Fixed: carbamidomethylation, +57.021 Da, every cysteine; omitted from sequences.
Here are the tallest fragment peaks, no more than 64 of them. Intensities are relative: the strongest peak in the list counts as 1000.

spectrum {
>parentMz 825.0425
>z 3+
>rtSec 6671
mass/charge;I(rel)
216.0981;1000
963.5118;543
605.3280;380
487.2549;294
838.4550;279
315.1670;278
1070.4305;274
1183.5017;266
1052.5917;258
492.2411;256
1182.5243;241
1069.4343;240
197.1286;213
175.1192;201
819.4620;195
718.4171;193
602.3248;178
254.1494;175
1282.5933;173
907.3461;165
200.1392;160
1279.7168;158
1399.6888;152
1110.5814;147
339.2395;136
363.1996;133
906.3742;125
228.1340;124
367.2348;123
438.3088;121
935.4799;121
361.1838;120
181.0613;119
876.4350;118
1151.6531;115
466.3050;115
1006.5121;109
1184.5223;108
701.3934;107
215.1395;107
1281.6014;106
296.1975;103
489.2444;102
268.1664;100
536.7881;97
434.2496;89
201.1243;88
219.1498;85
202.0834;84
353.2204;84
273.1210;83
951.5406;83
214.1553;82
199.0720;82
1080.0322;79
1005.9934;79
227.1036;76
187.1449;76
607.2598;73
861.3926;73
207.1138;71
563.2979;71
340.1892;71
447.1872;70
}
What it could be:
* SANSSLSNNGGGDDSFGSTLLETSR (prob. 90%)
Elemental formula: C98H157N31O44 | Monoisotopic mass: 2472.1001 Da | Mass error: +2.3 ppm | Explained intensity: 26% | Bonds covered: 10 of 24 | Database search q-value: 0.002 | Source protein: Lamin-1 (lmn-1, Q21443) | Protein's organism: Caenorhabditis elegans | Measured neutral mass: 2472.106 Da
Marked peaks: 175.12 [y1] | 273.12 [b3] | 315.17 [internal-LSN] | 363.20 [y3] | 447.19 [b5] | 492.24 [y4] | 605.33 [y5] | 701.39 [y6-NH3] | 718.42 [y6] | 819.46 [y7] | 963.51 [y9] | 1110.58 [y10] | 1184.52 [y24-H2O++]

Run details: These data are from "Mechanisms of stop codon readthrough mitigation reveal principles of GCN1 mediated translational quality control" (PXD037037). Species listed for the study: Caenorhabditis elegans and Homo sapiens. The sample was digested using trypsin. Instrument and fragmentation method: Q Exactive HF, HCD.